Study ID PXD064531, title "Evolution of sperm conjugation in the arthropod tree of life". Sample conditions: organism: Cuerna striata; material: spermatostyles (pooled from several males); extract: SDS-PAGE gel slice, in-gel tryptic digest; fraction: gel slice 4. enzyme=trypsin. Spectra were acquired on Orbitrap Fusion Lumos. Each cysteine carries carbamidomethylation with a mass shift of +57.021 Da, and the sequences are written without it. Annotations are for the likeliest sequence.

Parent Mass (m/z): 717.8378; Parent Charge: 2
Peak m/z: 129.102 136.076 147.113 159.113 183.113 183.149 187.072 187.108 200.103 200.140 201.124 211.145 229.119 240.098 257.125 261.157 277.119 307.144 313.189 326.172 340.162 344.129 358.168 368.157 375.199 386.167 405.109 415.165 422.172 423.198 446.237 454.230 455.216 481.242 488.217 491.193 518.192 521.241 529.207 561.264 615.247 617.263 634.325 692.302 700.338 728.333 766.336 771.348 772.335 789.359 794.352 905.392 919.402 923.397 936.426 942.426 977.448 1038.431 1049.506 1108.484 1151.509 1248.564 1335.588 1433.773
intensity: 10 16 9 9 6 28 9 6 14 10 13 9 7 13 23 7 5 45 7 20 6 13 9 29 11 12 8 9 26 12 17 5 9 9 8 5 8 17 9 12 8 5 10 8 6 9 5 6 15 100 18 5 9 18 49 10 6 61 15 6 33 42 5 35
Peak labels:
y1	147.113
y2	261.157
y3	375.199
y4	446.237
y5	561.264
y6	692.302
y7	789.359
y8	936.426
y9	1049.506
b2	187.072
b4	386.167
y1-H2O	129.102
y3-NH3	358.168
y7-H2O	771.348
y7-NH3	772.335
y8-NH3	919.402
b3-H2O	240.098
b4-H2O	368.157
b5-H2O	481.242
internal GAQ	257.125
internal AQL	313.189
internal PMD	344.129
internal PMDA	415.165
internal FPMD	491.193
internal PMDAN	529.207
First choice: EGAQLFPMDANNK (99%)
Theoretical neutral mass: 1433.6609 Da
Precursor mass error: +0.1 ppm
Measured neutral mass: 1433.661 Da
Order not shown by the fragments: E1-G2, A3-Q4